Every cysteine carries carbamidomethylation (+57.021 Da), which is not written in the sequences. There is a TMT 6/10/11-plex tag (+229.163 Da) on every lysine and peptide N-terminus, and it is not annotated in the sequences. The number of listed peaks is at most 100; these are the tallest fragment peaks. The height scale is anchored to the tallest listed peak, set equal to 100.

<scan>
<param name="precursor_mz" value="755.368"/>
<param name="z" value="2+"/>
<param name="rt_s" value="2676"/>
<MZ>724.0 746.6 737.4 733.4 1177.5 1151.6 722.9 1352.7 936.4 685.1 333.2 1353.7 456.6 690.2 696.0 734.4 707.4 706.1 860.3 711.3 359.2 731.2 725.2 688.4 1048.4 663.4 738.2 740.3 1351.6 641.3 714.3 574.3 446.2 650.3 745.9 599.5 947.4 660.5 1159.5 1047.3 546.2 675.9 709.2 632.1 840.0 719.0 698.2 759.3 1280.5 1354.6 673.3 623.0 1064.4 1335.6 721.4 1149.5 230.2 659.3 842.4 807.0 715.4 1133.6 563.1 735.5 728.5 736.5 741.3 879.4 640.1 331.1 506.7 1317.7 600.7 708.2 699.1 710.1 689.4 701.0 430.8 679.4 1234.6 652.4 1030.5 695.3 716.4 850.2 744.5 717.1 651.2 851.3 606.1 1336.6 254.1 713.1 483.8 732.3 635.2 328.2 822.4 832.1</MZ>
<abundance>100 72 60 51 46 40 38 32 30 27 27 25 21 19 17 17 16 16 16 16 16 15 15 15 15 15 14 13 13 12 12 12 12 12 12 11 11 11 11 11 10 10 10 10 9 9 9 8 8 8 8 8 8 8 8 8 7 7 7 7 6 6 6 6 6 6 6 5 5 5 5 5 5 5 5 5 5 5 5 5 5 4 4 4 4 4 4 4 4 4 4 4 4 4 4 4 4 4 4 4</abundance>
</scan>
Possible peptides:
- ESQGGATSTEGTR	99%
Modifications: only the fixed ones; Formula: C56[13C]4H101N18[15N]O26; Calculated mass: 1508.7270 Da; Explained intensity: 34%; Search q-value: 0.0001; Observed mass: 1508.721 Da
Fragment assignments: 331.1 is a1+; 333.2 is y3+; 359.2 is b1+; 446.2 is b2+; 546.2 is a3+ or y5-NH3+; 563.1 is y5+; 574.3 is b3+; 650.3 is y6+; 651.2 is y6+ iso1; 688.4 is b5+; 689.4 is b5+ iso1; 746.6 is prec-H2O++; 759.3 is b6+; 822.4 is y8+; 842.4 is b7-H2O+; 860.3 is b7+; 879.4 is y9+; 936.4 is y10+; 947.4 is b8+; 1030.5 is b9-H2O+; 1048.4 is b9+; 1064.4 is y11+; 1133.6 is y12-H2O+; 1149.5 is a10+; 1151.6 is y12+; 1159.5 is b10-H2O+; 1177.5 is b10+; 1234.6 is b11+; 1317.7 is b12-H2O+; 1335.6 is b12+; 1336.6 is b12+ iso1

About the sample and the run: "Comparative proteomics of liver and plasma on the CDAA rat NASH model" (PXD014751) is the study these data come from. Sample: Rattus norvegicus. The sample: strain: Han Wistar (RjHan:WI); time: 12 weeks on diet; diet: CDAA and CSAA animals mixed in one TMT plex. Peptides were produced with trypsin as the protease. Instrument: Orbitrap Fusion Lumos; fragmentation: CID. Fragment tolerance: 0.5 m/z.